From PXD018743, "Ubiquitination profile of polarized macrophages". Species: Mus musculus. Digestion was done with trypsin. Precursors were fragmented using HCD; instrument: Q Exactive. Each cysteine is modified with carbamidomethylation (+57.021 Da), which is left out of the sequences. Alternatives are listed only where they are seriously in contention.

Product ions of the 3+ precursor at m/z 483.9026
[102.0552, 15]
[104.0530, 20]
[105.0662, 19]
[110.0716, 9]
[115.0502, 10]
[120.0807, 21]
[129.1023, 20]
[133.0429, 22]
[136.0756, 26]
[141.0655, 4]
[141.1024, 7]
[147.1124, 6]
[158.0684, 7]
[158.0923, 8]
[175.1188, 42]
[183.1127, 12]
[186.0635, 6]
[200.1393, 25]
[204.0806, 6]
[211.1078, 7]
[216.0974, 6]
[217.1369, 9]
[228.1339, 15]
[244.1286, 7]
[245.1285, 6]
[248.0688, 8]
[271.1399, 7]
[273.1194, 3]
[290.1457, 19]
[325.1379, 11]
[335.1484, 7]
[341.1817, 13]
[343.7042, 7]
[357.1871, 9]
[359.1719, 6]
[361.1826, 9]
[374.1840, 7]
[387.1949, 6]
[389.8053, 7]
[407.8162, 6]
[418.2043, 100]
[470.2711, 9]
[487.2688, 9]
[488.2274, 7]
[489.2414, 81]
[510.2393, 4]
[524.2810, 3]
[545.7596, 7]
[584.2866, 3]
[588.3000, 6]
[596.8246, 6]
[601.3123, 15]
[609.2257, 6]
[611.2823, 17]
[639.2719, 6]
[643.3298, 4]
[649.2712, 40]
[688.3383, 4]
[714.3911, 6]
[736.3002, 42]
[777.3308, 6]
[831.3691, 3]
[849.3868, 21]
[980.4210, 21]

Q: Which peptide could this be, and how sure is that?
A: INK(+114.04)MLSCAGADR
ID confidence: near certain, 99%

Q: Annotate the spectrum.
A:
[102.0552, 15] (n/a)
[104.0530, 20] (immonium M)
[105.0662, 19] (n/a)
[110.0716, 9] (n/a)
[115.0502, 10] (n/a)
[120.0807, 21] (n/a)
[129.1023, 20] (n/a)
[133.0429, 22] (immonium C(cam))
[136.0756, 26] (n/a)
[141.0655, 4] (n/a)
[141.1024, 7] (n/a)
[147.1124, 6] (n/a)
[158.0684, 7] (n/a)
[158.0923, 8] (y(1)-NH3)
[175.1188, 42] (y(1))
[183.1127, 12] (n/a)
[186.0635, 6] (n/a)
[200.1393, 25] (a(2))
[204.0806, 6] (n/a)
[211.1078, 7] (b(2)-NH3)
[216.0974, 6] (n/a)
[217.1369, 9] (n/a)
[228.1339, 15] (b(2))
[244.1286, 7] (n/a)
[245.1285, 6] (n/a)
[248.0688, 8] (SC internal)
[271.1399, 7] (n/a)
[273.1194, 3] (y(2)-NH3)
[290.1457, 19] (y(2))
[325.1379, 11] (y(6)(2+))
[335.1484, 7] (n/a)
[341.1817, 13] (n/a)
[343.7042, 7] (n/a)
[357.1871, 9] (NK(+114.04) internal)
[359.1719, 6] (n/a)
[361.1826, 9] (y(3))
[374.1840, 7] (K(+114.04)M internal)
[387.1949, 6] (n/a)
[389.8053, 7] (n/a)
[407.8162, 6] (n/a)
[418.2043, 100] (y(4))
[470.2711, 9] (b(3))
[487.2688, 9] (K(+114.04)ML internal)
[488.2274, 7] (NK(+114.04)M internal)
[489.2414, 81] (y(5))
[510.2393, 4] (n/a)
[524.2810, 3] (n/a)
[545.7596, 7] (n/a)
[584.2866, 3] (b(4)-NH3)
[588.3000, 6] (n/a)
[596.8246, 6] (n/a)
[601.3123, 15] (b(4))
[609.2257, 6] (n/a)
[611.2823, 17] (n/a)
[639.2719, 6] (n/a)
[643.3298, 4] (n/a)
[649.2712, 40] (y(6))
[688.3383, 4] (n/a)
[714.3911, 6] (b(5))
[736.3002, 42] (y(7))
[777.3308, 6] (n/a)
[831.3691, 3] (y(8)-H2O)
[849.3868, 21] (y(8))
[980.4210, 21] (y(9))

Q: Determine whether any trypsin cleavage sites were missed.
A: No.

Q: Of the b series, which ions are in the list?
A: b2, b3, b4 and b5.